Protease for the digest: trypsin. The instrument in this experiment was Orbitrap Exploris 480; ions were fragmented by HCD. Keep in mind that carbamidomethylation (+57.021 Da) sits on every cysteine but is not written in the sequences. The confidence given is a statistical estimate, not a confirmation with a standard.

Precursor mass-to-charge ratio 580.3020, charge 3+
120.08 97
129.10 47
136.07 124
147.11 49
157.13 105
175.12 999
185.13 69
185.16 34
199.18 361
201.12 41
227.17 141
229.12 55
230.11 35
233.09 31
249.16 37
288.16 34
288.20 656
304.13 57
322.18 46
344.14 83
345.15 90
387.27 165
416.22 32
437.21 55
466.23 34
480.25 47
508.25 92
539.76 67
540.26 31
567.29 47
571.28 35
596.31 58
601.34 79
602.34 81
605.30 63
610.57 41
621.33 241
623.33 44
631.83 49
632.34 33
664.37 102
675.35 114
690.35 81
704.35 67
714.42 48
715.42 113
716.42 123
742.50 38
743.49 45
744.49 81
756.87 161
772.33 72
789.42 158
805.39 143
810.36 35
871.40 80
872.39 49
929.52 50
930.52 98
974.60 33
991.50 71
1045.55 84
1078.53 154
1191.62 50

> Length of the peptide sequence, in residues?
15 amino acid residues.

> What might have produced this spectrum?
LIYSALSSVTHTYQR (prob. 0.90)

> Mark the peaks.
136.07 (Imm-Y), 157.13 (int. AL-CO), 175.12 (y1), 185.13 (int. AL), 199.18 (a2), 201.12 (int. LS), 227.17 (b2), 466.23 (y3), 539.76 (y9++), 567.29 (y4), 596.31 (y10++), 631.83 (y11++), 675.35 (y12++), 704.35 (y5), 756.87 (y13++), 805.39 (y6), 991.50 (y8), 1078.53 (y9), 1191.62 (y10)